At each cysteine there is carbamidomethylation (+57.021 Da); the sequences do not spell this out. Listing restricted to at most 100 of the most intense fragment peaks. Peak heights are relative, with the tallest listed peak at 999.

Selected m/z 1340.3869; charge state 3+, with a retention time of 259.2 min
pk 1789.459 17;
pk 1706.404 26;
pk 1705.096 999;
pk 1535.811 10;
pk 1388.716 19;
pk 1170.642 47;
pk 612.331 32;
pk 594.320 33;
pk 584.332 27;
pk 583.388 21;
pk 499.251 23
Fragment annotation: 583.388 [y5], 1170.642 [y10], 1388.716 [y12], 1789.459 [y34(2+)], 499.251 [b6], 612.331 [b7], 594.320 [b7-H2O], 584.332 [a7]
Sequence: GLAEAGLPAAVVQVVETTDREAVGALISMPEFVDVIVPR (60%) / none of these (40%)
Measured neutral mass: 4018.139 Da

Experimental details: Taxon: Pseudomonas putida KT2440. Conditions of this sample: strain: PaW85 (KT2440 isogenic); material: whole cells; genotype: rluA deletion; medium: M9 glucose + casamino acids; time: mid-log phase. Digestion of the proteins employed trypsin. The peptides were measured on LTQ Orbitrap XL.